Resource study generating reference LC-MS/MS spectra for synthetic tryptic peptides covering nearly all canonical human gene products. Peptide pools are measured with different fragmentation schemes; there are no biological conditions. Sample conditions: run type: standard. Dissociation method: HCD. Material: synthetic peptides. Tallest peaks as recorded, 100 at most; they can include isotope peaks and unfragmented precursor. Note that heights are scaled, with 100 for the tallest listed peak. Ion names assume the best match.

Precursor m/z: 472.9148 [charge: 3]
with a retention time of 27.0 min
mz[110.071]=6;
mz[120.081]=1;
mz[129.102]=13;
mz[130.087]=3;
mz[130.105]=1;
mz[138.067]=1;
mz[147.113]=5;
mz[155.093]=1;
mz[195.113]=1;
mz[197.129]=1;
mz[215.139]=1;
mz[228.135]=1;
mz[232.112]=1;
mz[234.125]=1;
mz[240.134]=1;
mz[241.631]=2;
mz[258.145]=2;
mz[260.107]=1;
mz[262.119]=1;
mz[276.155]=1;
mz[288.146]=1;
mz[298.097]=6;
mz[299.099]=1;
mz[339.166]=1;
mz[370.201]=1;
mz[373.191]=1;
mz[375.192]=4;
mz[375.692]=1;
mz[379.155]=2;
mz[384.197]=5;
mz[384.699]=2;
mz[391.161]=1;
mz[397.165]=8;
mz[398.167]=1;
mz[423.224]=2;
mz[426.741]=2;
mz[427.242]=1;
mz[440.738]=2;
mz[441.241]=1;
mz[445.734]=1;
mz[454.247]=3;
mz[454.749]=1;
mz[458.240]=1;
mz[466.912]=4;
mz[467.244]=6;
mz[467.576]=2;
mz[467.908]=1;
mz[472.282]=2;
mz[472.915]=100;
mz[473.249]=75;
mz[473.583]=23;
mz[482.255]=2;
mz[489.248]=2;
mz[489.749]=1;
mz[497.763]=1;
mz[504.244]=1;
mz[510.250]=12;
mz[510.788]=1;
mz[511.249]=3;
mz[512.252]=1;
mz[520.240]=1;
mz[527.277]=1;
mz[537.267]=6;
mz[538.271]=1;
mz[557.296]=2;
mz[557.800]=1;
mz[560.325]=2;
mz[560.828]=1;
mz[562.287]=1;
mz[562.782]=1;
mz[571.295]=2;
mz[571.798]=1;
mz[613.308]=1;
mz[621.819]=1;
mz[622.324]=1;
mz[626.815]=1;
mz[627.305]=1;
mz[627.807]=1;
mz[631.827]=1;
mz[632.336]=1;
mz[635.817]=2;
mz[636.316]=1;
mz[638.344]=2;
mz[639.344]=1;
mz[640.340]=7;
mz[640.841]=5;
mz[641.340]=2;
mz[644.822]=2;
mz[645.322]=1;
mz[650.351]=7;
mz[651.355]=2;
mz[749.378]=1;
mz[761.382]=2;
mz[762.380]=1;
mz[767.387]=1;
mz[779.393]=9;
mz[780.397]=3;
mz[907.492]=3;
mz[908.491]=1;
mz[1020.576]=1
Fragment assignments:
| m/z | ion |
|---|---|
| 110.071 | H immonium |
| 120.081 | F immonium |
| 129.102 | y(1)-H2O |
| 130.087 | y(1)-NH3 |
| 130.105 | y(1)-H2O isotope |
| 147.113 | y(1) |
| 228.135 | int IN |
| 232.112 | int C[Carbamidomethyl]V-CO |
| 234.125 | int NF-CO |
| 258.145 | y(2)-H2O |
| 260.107 | int C[Carbamidomethyl]V |
| 262.119 | int NF |
| 276.155 | y(2) |
| 298.097 | b(2) |
| 299.099 | b(2) isotope |
| 373.191 | int C[Carbamidomethyl]VI |
| 375.192 | b(6)-H2O++ |
| 375.692 | b(6)-H2O++ isotope |
| 379.155 | b(3)-H2O |
| 384.197 | b(6)++ |
| 384.699 | b(6)++ isotope |
| 391.161 | int NFE |
| 397.165 | b(3) |
| 398.167 | b(3) isotope |
| 423.224 | y(3) |
| 440.738 | b(7)++ |
| 441.241 | b(7)++ isotope |
| 445.734 | y(7)-NH3++ |
| 454.247 | y(7)++ |
| 454.749 | y(7)++ isotope |
| 466.912 | p-H2O+++ |
| 467.244 | p-NH3+++ |
| 467.576 | p-NH3+++ isotope |
| 467.908 | p-NH3+++ 2nd isotope |
| 472.915 | p+++ |
| 473.249 | p+++ isotope |
| 473.583 | p+++ 2nd isotope |
| 482.255 | a(4) |
| 489.248 | b(8)-NH3++ |
| 489.749 | b(8)-NH3++ isotope |
| 497.763 | b(8)++ |
| 504.244 | int EINF |
| 510.250 | b(4) |
| 510.788 | y(8)++ |
| 511.249 | b(4) isotope |
| 512.252 | b(4) 2nd isotope |
| 520.240 | y(4)-NH3 |
| 537.267 | y(4) |
| 538.271 | y(4) isotope |
| 560.325 | y(9)++ |
| 560.828 | y(9)++ isotope |
| 562.287 | b(9)-H2O++ |
| 562.782 | b(9)-NH3++ |
| 571.295 | b(9)++ |
| 571.798 | b(9)++ isotope |
| 626.815 | b(10)-H2O++ |
| 627.305 | b(10)-NH3++ |
| 627.807 | b(10)-NH3++ isotope |
| 631.827 | y(10)-NH3++ |
| 632.336 | y(5)-H2O |
| 635.817 | b(10)++ |
| 636.316 | b(10)++ isotope |
| 638.344 | b(5) |
| 639.344 | b(5) isotope |
| 640.340 | y(10)++ |
| 640.841 | y(10)++ isotope |
| 641.340 | y(10)++ 2nd isotope |
| 650.351 | y(5) |
| 651.355 | y(5) isotope |
| 749.378 | b(6)-H2O |
| 761.382 | y(6)-H2O |
| 762.380 | y(6)-H2O isotope |
| 767.387 | b(6) |
| 779.393 | y(6) |
| 780.397 | y(6) isotope |
| 907.492 | y(7) |
| 908.491 | y(7) isotope |
| 1020.576 | y(8) |
Sequence: HC[Carbamidomethyl]VIKEINFEK
Chance of being right: 99%
Other candidates: none in contention
Modified residues: carbamidomethylation on C2
Molecular formula: C63H101N17O18S
Error: -0.4 ppm
Intensity explained: 94%
Cleavages seen: 10 of 10
Neutral mass: 1415.723 Da